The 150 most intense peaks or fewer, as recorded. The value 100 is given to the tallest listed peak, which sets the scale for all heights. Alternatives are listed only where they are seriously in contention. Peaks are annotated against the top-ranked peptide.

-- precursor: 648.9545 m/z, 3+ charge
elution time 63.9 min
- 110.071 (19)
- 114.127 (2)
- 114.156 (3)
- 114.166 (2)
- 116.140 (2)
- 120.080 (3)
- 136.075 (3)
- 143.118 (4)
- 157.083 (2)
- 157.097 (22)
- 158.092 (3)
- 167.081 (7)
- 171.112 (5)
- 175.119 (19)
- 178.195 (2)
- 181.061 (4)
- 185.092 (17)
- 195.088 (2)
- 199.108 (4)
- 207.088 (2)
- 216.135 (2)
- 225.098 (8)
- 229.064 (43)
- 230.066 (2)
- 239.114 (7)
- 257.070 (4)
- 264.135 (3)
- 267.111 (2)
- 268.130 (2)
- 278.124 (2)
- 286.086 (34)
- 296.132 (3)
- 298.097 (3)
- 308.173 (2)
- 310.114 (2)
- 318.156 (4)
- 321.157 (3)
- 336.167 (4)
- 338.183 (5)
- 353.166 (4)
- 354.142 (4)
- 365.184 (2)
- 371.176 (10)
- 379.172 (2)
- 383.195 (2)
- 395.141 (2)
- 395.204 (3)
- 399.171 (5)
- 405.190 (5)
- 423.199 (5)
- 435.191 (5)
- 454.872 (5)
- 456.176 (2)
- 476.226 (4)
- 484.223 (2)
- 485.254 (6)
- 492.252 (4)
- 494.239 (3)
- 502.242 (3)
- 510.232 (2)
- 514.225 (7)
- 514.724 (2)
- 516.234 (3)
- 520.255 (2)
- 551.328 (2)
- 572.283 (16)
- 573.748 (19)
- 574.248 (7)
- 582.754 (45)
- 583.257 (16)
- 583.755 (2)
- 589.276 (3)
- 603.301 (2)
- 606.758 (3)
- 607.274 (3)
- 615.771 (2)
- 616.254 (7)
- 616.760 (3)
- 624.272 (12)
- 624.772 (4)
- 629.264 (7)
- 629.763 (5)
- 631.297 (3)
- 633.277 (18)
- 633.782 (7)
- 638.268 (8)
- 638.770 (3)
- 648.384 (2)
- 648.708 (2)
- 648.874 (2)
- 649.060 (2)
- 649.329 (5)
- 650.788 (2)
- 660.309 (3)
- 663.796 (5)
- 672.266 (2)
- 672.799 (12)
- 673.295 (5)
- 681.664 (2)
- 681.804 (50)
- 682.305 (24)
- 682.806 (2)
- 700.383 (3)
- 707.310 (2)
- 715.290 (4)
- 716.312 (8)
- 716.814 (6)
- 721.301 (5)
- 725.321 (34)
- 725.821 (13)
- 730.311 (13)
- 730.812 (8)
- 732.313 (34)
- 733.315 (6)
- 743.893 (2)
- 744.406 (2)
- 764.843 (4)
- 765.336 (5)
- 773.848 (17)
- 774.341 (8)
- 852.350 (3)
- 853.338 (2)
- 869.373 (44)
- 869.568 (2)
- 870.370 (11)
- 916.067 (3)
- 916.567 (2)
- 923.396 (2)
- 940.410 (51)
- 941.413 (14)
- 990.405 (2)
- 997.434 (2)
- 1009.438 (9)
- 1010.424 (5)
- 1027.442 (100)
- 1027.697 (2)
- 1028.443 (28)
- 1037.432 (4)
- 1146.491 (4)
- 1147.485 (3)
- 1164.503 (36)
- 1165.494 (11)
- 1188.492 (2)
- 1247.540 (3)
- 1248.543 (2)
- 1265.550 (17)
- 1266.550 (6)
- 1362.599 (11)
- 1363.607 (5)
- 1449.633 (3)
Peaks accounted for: 175.119 -> y1 +R, 338.183 -> y2 +Y, 485.254 -> y3 +F, 572.283 -> y4 +S, 732.313 -> y5 +C[+57.0215], 869.373 -> y6 +H, 435.191 -> y6++, 940.410 -> y7 +A, 1027.442 -> y8 +S, 514.225 -> y8++, 1164.503 -> y9 +H, 582.754 -> y9++, 1265.550 -> y10 +T, 633.277 -> y10++, 1362.599 -> y11 +P, 681.804 -> y11++, 1449.633 -> y12 +S, 725.321 -> y12++, 773.848 -> y13++ +P, 229.064 -> b2 +MN[-17.0265], 286.086 -> b3 +G, 399.171 -> b4 +L, 607.274 -> b12++, 158.092 -> y1-NH3, 321.157 -> y2-NH3, 715.290 -> y5-NH3, 852.350 -> y6-NH3, 1009.438 -> y8-H2O, 1010.424 -> y8-NH3, 1146.491 -> y9-H2O, 573.748 -> y9-H2O++, 1247.540 -> y10-H2O, 624.272 -> y10-H2O++, 672.799 -> y11-H2O++, 716.312 -> y12-H2O++, 764.843 -> y13-H2O++, 765.336 -> y13-NH3++, 371.176 -> a4, 143.118 -> int(GL-CO), 157.097 -> int(PS-CO), 167.081 -> int(PS-H2O), 171.112 -> int(GL), 185.092 -> int(PS), 199.108 -> int(PT), 207.088 -> int(HS-H2O), 225.098 -> int(HS), 239.114 -> int(TH), 268.130 -> int(N[-17.0265]GL), 298.097 -> int(HC[+57.0215]), 318.156 -> int(PTH-H2O), 336.167 -> int(PTH), 365.184 -> int(N[-17.0265]GLP), 383.195 -> int(PSPT), 395.141 -> int(C[+57.0215]SF), 423.199 -> int(SPTH), 494.239 -> int(PTHSA), 520.255 -> int(PSPTH), 631.297 -> int(PTHSAH), 110.071 -> H immonium, 120.080 -> F immonium, 136.075 -> Y immonium, 230.066 -> b2 iso1, 514.724 -> y8++ iso1, 574.248 -> y9-H2O++ iso1, 583.257 -> y9++ iso1, 583.755 -> y9++ iso2, 624.772 -> y10-H2O++ iso1, 633.782 -> y10++ iso1, 673.295 -> y11-H2O++ iso1, 682.305 -> y11++ iso1, 682.806 -> y11++ iso2, 716.814 -> y12-H2O++ iso1, 725.821 -> y12++ iso1, 733.315 -> y5 iso1, 870.370 -> y6 iso1, 941.413 -> y7 iso1, 1028.443 -> y8 iso1, 1147.485 -> y9-H2O iso1, 1248.543 -> y10-H2O iso1, 1266.550 -> y10 iso1, 1363.607 -> y11 iso1
Top hit: MN[-17.0265]GLPSPTHSAHC[+57.0215]SFYR
How sure: 0.75
Neutral mass: 1943.842 Da

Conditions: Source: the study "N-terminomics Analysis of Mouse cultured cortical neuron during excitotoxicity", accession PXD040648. The sample is from Mus musculus. Conditions of this sample: strain: C57BL/6; material: primary cortical neurons (embryonic, 7 days in vitro); medium: neurobasal medium with B27; extract: N-terminal peptide enrichment (TAILS); fraction: fraction 2. The protein sample was treated with trypsin for digestion. Recorded with HCD fragmentation (instrument: LTQ Orbitrap).